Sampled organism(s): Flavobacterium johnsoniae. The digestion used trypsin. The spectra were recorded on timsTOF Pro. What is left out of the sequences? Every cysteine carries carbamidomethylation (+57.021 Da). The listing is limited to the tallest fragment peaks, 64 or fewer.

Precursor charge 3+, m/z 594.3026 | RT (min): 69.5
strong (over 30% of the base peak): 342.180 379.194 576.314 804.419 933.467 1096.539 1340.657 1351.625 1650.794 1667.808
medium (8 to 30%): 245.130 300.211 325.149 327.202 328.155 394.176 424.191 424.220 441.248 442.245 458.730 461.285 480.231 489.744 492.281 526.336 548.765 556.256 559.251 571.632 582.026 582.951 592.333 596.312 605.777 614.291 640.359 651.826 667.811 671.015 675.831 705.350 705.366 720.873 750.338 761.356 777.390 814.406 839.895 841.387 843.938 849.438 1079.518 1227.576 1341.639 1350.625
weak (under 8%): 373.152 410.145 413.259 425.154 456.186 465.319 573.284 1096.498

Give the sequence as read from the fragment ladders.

Given a precursor m/z of 594.3026 and a charge of 3+, the neutral mass equals 1779.886 Da.

y ladder, read from the C-terminal end, beginning with water plus a proton (19.018):
y(n) 461.285: +442.267 = a gap (residues unknown)
y(n) 576.314: +115.029 = D
y(n) 705.350: +129.036 = E
y(n) 804.419: +99.069 = V
y(n) 933.467: +129.048 = E
y(n) 1096.539: +163.072 = Y
y(n) 1227.576: +131.037 = M
y(n) 1340.657: +113.081 = L/I
y(n) 1667.808: +327.151 = a gap (residues unknown)
Last y -> MH+ (whole peptide): 113.09 = L/I

Here is the b series, read from the N-terminus and starting from a proton (1.007):
b(n) 342.180: +341.173 = a gap (residues unknown)
b(n) 441.248: +99.068 = V

Joining the ladders at b 342.180 and y 1667.808: 228.09 = perhaps M + P, or N + N (order unknown)

Reading, N- to C-terminus: L[gap 228.09]VLMYEVED[gap 442.267] (unresolved stretches are given as masses). Read L as L or I.

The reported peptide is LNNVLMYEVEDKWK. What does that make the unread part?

Gap 228.09 -> NN (228.086)
Gap 442.267 -> KWK (442.269)
Total: 1779.887 Da calculated, 1779.886 Da from the precursor.

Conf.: 99%
Ion assignments: 245.13 internal LM, 325.15 b3-NH3, 327.20 internal NVL, 342.18 b3, 424.22 b4-NH3, 441.25 b4, 458.73 y7-NH3(2+), 461.29 y3, 548.77 y8(2+), 559.25 internal EDKW, 576.31 y4, 605.78 y9-NH3(2+), 614.29 y9(2+), 705.35 y5, 777.39 y12(2+), 804.42 y6, 933.47 y7, 1079.52 y8-NH3, 1096.54 y8, 1227.58 y9, 1340.66 y10, 1650.79 y13-NH3, 1667.81 y13